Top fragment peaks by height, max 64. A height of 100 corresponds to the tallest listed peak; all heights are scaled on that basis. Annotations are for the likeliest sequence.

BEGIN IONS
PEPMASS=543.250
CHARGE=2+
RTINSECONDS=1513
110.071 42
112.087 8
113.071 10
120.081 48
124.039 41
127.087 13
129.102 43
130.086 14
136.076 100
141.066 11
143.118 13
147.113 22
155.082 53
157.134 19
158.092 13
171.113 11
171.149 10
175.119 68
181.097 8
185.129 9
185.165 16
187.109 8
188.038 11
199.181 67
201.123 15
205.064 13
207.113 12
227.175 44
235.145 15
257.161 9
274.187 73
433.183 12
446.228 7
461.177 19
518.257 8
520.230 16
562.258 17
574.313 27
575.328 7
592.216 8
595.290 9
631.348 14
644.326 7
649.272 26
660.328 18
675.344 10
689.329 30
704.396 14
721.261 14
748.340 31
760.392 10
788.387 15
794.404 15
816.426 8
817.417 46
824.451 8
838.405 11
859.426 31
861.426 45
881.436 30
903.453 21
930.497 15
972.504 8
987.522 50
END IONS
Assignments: 136.076 = immonium Y, 274.187 = y2, 175.119 = y1, 881.436 = y7, 794.404 = y6, 158.092 = y1-NH3, 205.064 = b2, 141.066 = b2-CH4SO, 257.161 = y2-NH3, 518.257 = y4, 112.087 = immonium R-NH3
Peptide call: GM[Oxidation]SYLEDVR
ID confidence: 99%
Lower-ranked matches: none found
Modified residues: oxidation on M2; Elemental formula: C45H72N12O17S; Explained intensity: 24%; Taxon: Homo sapiens; Order taken from the database: G1-M2, Y4-L5, E6-D7

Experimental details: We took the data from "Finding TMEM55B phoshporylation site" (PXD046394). The analysed material came from Homo sapiens. The sample: strain: U2OS; material: cells; genotype: TMEM55B wild type-GFP expression (adenovirus); treatment: sodium arsenite; dose: 300 µM; time: 2 h; extract: GFP pull-down, gel band, chymotrypsin digest. Peptides were fragmented with HCD and the spectra were recorded on Orbitrap Fusion Lumos.